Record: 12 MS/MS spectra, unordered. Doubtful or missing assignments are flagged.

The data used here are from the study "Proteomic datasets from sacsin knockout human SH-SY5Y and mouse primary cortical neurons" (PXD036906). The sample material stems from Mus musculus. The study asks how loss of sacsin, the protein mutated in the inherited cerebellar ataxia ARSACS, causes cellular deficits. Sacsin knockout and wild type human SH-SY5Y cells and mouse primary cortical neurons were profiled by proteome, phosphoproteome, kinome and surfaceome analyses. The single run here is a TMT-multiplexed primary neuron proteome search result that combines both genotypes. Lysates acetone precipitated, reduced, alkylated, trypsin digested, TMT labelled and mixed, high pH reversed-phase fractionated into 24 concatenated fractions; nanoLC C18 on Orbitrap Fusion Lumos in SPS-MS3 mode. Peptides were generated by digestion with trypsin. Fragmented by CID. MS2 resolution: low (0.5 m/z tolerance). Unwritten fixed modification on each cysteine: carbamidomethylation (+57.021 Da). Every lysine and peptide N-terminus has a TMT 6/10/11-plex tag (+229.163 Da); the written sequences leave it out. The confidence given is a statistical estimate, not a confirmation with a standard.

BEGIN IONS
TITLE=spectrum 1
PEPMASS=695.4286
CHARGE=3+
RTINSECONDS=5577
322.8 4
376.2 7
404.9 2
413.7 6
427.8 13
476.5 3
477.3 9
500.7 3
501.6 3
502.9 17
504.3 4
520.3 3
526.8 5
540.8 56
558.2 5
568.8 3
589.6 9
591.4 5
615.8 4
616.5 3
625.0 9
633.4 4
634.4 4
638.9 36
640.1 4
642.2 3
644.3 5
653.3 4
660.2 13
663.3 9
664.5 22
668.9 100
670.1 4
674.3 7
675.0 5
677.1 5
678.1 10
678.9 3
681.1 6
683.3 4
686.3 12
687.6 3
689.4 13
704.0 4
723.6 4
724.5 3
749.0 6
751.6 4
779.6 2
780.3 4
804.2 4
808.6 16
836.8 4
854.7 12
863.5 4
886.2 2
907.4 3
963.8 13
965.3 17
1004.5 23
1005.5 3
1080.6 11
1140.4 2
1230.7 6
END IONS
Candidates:
* GKPLPEPVLW(diox)TK - 85%
Fragment ions: 376.2 y1, 477.3 y2, 808.6 y4, 1004.5 y6, 502.9 y6 2+, 1230.7 y8, 615.8 y8 2+, 644.3 b2, 854.7 b4, 427.8 b4 2+, 1080.6 b6, 540.8 b6 2+, 589.6 b7 2+, 638.9 b8 2+, 663.3 y9-H2O 2+, 686.3 b9-H2O 2+, 689.4 p-H2O 3+, 1005.5 y6 M+1

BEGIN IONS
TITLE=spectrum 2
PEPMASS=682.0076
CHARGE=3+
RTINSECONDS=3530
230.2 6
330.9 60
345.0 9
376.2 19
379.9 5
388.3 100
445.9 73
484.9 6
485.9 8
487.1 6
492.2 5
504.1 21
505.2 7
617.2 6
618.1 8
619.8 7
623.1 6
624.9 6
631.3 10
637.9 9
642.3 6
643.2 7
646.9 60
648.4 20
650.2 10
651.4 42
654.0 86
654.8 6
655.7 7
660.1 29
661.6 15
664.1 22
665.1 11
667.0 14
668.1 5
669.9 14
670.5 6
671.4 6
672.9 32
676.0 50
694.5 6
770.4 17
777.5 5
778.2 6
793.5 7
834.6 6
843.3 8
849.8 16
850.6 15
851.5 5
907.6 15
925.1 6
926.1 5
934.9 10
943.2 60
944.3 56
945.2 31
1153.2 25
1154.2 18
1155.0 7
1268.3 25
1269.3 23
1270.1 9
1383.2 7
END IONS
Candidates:
* DLCCFLDDDRQK with an M+1 precursor - 99%
Fragment ions: 376.2 y1, 504.1 y2, 660.1 y3, 330.9 y3 2+, 388.3 y4 2+, 445.9 y5 2+, 793.5 y10 2+, 849.8 y11 2+, 345.0 b1, 618.1 b3, 778.2 b4, 925.1 b5, 1153.2 b7, 1268.3 b8, 1383.2 b9, 770.4 b10 2+, 642.3 y3-H2O, 643.2 y3-NH3, 505.2 y2 M+1, 1154.2 b7 M+1, 1269.3 b8 M+1

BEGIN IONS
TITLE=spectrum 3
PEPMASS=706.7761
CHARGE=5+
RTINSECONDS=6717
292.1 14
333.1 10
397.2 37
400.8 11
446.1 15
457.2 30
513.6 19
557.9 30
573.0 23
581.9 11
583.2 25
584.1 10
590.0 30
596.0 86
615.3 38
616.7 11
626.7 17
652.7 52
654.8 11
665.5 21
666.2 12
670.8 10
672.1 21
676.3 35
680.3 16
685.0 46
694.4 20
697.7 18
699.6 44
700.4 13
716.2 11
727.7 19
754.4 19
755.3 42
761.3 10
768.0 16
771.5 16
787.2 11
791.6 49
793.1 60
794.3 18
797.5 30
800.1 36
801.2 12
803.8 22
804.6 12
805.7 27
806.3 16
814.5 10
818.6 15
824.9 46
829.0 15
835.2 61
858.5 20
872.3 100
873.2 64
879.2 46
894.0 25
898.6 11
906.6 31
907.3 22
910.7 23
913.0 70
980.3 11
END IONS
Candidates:
* TEIVQLLLQHMAHPDAATTN(deam)GYTPLHISAR with an M+1 precursor - 85%
Fragment ions: 333.1 y3, 446.1 y4, 583.2 y5, 292.1 y5 2+, 793.1 y7, 397.2 y7 2+, 615.3 y11 2+, 716.2 y13 2+, 787.2 y15 2+, 596.0 y17 3+, 797.5 y22 3+, 573.0 b3, 672.1 b4, 800.1 b5, 803.8 b12 2+, 872.3 b13 2+, 652.7 b15 3+, 676.3 b16 3+, 824.9 b21 3+, 879.2 b22 3+, 584.1 y5 M+1, 801.2 b5 M+1

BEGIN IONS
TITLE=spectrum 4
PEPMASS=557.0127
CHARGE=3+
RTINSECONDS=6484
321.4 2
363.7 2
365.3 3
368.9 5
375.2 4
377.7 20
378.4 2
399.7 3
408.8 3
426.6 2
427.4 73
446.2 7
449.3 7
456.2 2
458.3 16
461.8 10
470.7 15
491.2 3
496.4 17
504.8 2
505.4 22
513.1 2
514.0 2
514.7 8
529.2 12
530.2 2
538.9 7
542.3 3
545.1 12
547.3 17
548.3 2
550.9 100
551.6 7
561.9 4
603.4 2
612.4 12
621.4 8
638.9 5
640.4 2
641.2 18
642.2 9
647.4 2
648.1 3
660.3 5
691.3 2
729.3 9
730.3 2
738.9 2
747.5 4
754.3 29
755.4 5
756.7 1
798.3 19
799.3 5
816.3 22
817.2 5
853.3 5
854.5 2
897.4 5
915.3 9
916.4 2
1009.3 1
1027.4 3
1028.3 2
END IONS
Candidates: no peptide assigned

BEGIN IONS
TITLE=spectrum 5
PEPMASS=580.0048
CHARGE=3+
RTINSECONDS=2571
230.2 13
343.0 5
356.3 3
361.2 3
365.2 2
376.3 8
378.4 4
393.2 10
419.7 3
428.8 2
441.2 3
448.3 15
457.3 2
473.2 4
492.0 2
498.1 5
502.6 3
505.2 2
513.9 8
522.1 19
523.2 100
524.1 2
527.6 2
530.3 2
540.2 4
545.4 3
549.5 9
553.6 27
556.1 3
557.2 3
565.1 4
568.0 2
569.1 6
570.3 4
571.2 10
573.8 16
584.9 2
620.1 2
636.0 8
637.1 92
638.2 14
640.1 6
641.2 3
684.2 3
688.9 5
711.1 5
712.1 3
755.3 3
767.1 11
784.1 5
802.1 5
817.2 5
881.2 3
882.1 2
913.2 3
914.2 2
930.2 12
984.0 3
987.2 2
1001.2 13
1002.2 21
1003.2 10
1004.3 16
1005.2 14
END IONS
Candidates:
* LAAAQATGLAAAHSVR with an M+1 precursor - 90%
Fragment ions: 361.2 y3, 498.1 y4, 569.1 y5, 640.1 y6, 711.1 y7, 881.2 y9, 441.2 y9 2+, 556.1 b4, 684.2 b5, 755.3 b6, 513.9 b9 2+, 549.5 b10 2+, 448.3 b8-H2O 2+, 573.8 p-H2O 3+, 641.2 y6 M+1, 712.1 y7 M+1

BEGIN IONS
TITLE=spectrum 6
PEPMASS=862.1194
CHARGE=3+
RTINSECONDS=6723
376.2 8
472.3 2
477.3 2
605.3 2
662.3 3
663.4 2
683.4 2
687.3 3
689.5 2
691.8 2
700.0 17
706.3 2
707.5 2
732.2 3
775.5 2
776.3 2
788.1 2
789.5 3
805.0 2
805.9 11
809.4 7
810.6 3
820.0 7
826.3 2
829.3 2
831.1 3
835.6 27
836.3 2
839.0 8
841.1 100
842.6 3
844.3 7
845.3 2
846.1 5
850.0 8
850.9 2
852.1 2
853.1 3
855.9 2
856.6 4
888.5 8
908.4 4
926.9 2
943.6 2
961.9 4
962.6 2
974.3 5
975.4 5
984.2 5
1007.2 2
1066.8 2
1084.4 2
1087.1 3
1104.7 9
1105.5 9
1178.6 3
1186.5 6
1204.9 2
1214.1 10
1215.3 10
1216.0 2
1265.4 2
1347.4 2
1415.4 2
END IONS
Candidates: unidentified

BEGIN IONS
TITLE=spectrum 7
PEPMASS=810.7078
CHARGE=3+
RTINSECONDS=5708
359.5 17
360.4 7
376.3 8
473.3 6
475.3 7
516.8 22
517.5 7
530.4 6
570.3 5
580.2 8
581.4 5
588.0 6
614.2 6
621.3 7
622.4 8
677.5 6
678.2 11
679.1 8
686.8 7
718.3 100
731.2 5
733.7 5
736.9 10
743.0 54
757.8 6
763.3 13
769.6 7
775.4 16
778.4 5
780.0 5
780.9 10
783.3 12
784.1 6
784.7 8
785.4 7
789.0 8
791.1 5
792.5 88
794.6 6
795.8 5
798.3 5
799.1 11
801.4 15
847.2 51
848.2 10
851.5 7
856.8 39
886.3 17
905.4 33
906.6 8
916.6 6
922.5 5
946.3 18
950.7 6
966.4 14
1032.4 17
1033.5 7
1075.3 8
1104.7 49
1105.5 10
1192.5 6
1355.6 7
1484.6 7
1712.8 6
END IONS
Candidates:
* ATLNYLN(deam)GDYEVEPGCGGDR - 80%
Fragment ions: 718.3 y7, 359.5 y7 2+, 847.2 y8, 946.3 y9, 1075.3 y10, 677.5 y12 2+, 763.3 y14 2+, 1192.5 b9, 1355.6 b10, 678.2 b10 2+, 1484.6 b11, 743.0 b11 2+, 792.5 b12 2+, 1712.8 b13, 856.8 b13 2+, 783.3 b12-H2O 2+, 905.4 b6 or b14 2+, 848.2 y8 M+1

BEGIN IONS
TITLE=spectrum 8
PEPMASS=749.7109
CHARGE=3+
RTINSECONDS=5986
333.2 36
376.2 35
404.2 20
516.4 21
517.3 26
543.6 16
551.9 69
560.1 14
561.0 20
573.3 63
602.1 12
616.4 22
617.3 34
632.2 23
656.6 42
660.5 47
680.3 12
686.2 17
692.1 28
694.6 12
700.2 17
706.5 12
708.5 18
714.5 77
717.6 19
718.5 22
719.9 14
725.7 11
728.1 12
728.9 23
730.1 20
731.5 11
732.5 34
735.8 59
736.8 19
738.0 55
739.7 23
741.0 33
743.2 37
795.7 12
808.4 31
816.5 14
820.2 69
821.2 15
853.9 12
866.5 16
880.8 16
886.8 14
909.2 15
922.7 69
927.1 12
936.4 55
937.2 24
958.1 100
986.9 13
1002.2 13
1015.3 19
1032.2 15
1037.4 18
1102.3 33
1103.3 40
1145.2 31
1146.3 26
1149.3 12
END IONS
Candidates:
* N(deam)GTVM(ox)APDLPEMLDLAGTR - 85%
Fragment ions: 333.2 y3, 404.2 y4, 517.3 y5, 632.2 y6, 1102.3 y10, 551.9 y10 2+, 714.5 y13 2+, 602.1 b4, 820.2 b6, 1032.2 b8, 1145.2 b9, 573.3 b9 2+, 686.2 b11 2+, 808.4 b13 2+, 922.7 b15 2+, 958.1 b16 2+, 728.1 y7-NH3, 1015.3 b8-NH3, 821.2 b6 M+1, 1146.3 b9 M+1

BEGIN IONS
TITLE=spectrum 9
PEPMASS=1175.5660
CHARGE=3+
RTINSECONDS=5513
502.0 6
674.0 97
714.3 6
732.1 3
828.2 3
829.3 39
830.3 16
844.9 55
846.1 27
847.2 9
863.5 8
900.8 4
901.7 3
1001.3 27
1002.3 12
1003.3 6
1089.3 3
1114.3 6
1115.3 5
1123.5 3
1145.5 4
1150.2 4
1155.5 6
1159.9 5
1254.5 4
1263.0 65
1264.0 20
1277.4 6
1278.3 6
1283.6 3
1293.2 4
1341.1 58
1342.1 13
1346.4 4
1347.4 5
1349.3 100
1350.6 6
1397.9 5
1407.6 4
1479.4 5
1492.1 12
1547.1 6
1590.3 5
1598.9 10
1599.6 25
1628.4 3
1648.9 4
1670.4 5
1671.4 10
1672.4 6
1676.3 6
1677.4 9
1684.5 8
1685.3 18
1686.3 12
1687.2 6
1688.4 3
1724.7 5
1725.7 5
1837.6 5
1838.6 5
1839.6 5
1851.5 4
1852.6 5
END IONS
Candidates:
* VSQGLN(deam)GDLYFSNVLPEDTREDYICYAR - 75%
Fragment ions: 1089.3 y8, 1346.4 y10, 674.0 y10 2+, 900.8 y14 2+, 1263.0 y20 2+, 1598.9 y27 2+, 714.3 b5, 829.3 b6, 1001.3 b8, 1341.1 b22 2+, 1407.6 b11-NH3, 830.3 b6 M+1, 1002.3 b8 M+1

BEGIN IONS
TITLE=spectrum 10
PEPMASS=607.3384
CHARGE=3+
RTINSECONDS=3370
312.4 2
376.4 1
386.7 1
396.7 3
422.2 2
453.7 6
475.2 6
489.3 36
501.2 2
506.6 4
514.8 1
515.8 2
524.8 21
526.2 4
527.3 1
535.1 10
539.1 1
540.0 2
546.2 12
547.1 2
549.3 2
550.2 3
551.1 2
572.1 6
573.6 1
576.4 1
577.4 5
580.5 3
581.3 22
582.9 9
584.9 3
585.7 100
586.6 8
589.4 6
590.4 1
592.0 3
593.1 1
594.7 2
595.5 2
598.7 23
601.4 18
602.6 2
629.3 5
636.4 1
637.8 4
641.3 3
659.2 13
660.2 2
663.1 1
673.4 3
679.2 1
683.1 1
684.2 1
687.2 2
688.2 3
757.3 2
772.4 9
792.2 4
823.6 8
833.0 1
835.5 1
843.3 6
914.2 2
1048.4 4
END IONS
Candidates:
* SAIAGYNAALLAYHR - 99%
Fragment ions: 475.2 y3, 546.2 y4, 659.2 y5, 772.4 y6, 843.3 y7, 422.2 y7 2+, 629.3 b5, 792.2 b6, 453.7 b7 2+, 489.3 b8 2+, 1048.4 b9, 524.8 b9 2+, 581.3 b10 2+, 637.8 b11 2+, 673.4 b12 2+, 823.6 b14 2+, 641.3 y5-H2O, 547.1 y4 M+1, 660.2 y5 M+1

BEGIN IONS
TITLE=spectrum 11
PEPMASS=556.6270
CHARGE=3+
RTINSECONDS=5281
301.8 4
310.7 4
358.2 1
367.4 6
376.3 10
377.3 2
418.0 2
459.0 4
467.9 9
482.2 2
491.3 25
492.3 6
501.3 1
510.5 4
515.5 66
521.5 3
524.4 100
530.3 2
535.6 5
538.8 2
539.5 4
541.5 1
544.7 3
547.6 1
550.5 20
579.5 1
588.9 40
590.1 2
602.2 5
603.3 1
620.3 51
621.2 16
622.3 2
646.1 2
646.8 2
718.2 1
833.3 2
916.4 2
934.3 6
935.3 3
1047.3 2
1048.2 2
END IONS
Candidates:
* DIMEDTIEDK with an M+1 precursor - 99%
Fragment ions: 376.3 y1, 491.3 y2, 620.3 y3, 310.7 y3 2+, 367.4 y4 2+, 418.0 y5 2+, 833.3 b5, 934.3 b6, 467.9 b6 2+, 1047.3 b7, 524.4 b7 2+, 588.9 b8 2+, 602.2 y3-H2O, 515.5 b7-H2O 2+, 550.5 p-H2O 3+, 377.3 y1 M+1, 492.3 y2 M+1, 603.3 y3-H2O M+1, 621.2 y3 M+1, 935.3 b6 M+1

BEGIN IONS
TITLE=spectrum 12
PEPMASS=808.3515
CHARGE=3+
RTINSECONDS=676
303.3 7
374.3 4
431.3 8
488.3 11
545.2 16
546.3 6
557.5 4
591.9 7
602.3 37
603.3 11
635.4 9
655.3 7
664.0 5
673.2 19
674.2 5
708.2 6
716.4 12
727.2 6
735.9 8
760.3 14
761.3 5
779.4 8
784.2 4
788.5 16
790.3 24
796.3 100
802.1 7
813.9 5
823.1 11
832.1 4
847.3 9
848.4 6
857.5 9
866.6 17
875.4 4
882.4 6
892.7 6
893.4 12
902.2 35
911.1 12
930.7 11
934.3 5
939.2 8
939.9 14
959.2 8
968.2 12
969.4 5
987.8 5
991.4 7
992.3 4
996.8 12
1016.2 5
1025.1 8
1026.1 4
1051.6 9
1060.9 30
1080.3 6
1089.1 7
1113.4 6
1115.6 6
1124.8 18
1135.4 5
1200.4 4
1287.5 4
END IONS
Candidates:
* CSSGSSSSGSSSGSGSSSAGGGGAGAR with an M+1 precursor - 99%
Fragment ions: 374.3 y4, 431.3 y5, 488.3 y6, 545.2 y7, 602.3 y8, 760.3 y10, 847.3 y11, 934.3 y12, 991.4 y13, 1135.4 y15, 727.2 y19 2+, 708.2 b5, 882.4 b7, 969.4 b8, 1113.4 b10, 1200.4 b11, 1287.5 b12, 716.4 b14 2+, 788.5 b16 2+, 875.4 b18 2+, 911.1 b19 2+, 939.2 b20 2+, 968.2 b21 2+, 996.8 b22 2+, 1025.1 b23 2+, 1060.9 b24 2+, 1089.1 b25 2+, 1124.8 b26 2+, 735.9 b15-H2O 2+, 779.4 b16-H2O 2+, 823.1 b17-H2O 2+, 866.6 b18-H2O 2+, 902.2 b19-H2O 2+, 1051.6 b24-H2O 2+, 673.2 y9 or b13 2+, 761.3 y10 M+1, 848.4 y11 M+1, 992.3 y13 M+1